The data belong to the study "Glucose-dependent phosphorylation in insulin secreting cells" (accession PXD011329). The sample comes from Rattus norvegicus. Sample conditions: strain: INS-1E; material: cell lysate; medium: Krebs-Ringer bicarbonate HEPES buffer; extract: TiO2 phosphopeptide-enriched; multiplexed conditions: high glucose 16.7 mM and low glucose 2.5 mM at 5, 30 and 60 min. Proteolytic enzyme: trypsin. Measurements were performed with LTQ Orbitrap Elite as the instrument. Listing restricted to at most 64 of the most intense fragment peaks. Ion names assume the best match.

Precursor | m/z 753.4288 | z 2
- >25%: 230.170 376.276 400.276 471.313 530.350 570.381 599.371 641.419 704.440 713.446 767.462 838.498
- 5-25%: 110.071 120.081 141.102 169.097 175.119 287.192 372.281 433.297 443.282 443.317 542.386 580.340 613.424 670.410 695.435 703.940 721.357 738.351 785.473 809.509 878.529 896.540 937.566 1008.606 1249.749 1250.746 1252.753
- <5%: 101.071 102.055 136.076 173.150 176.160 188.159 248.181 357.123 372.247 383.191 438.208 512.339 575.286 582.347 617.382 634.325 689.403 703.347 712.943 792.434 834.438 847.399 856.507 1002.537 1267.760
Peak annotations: 376.276 = y1 +K(+229.16); 433.297 = y2 +G; 530.350 = y3 +P; 287.192 = b1 +(+229.16)-G; 400.276 = b2 +L; 471.313 = b3 +A; 570.381 = b4 +V; 641.419 = b5 +A; 809.509 = b7 +PA; 512.339 = y3-H2O; 599.371 = y4-H3PO4; 670.410 = y5-H3PO4; 767.462 = y6-H3PO4; 838.498 = y7-H3PO4; 937.566 = y8-H3PO4; 1008.606 = y9-H3PO4; 878.529 = b8-H3PO4; 372.281 = a2; 443.317 = a3; 542.386 = a4; 613.424 = a5; 704.440 = precursor-H3PO4 2+; 141.102 = internal AP-CO; 169.097 = internal AP; 230.170 = intact tag
Best hit: (+229.16)-GLAVAPAS(+79.97)PGK(+229.16)
ID confidence: 0.99
Modifications: a TMT 6/10/11-plex tag on the N-terminus, phosphorylation on S8 and a TMT 6/10/11-plex tag on K11 | Monoisotopic mass: 1504.8420 Da | Mass error: +0.7 ppm | Backbone bonds with an ion: 9 of 10 | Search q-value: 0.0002 | Precursor neutral mass: 1504.843 Da | Order not fixed by the main ion series: P6-A7